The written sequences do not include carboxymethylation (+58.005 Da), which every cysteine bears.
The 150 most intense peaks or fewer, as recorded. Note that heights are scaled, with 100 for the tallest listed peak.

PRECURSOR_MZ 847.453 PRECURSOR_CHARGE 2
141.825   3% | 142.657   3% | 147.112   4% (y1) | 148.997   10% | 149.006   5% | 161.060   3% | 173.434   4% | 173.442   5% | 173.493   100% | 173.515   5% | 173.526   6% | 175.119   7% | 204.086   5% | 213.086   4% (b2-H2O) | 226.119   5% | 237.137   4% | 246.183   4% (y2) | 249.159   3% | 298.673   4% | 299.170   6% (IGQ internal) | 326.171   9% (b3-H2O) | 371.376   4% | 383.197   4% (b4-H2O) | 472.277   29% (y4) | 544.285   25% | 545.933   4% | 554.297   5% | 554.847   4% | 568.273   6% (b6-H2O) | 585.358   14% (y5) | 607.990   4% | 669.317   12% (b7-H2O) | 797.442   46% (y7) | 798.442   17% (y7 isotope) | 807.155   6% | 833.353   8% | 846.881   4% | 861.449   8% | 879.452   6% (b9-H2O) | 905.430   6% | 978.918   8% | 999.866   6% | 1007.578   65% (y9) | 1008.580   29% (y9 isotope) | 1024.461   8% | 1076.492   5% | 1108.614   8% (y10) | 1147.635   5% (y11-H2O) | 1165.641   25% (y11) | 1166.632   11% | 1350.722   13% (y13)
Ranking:
1. ETIGQGTPIPDLPEVK | high, 99%
Modified residues: none
Elemental formula: C75H124N18O26
Calculated monoisotopic mass: 1692.8934 Da
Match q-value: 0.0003

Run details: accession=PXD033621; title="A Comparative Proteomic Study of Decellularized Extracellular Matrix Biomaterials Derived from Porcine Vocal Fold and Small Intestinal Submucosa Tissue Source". Biological source: Sus scrofa. Vocal fold dECM made by NaCl lysis, nuclease and isopropanol washes, then cryomilling. Lysates run as a single stacking gel band, reduced with DTT, alkylated with iodoacetic acid, trypsin digested. Nano-LC C18 3 h gradient, Orbitrap Fusion, HCD top speed. Recorded for this sample: material: vocal fold; treatment: native (not decellularized). Digest: trypsin. Acquisition was done on Orbitrap Fusion.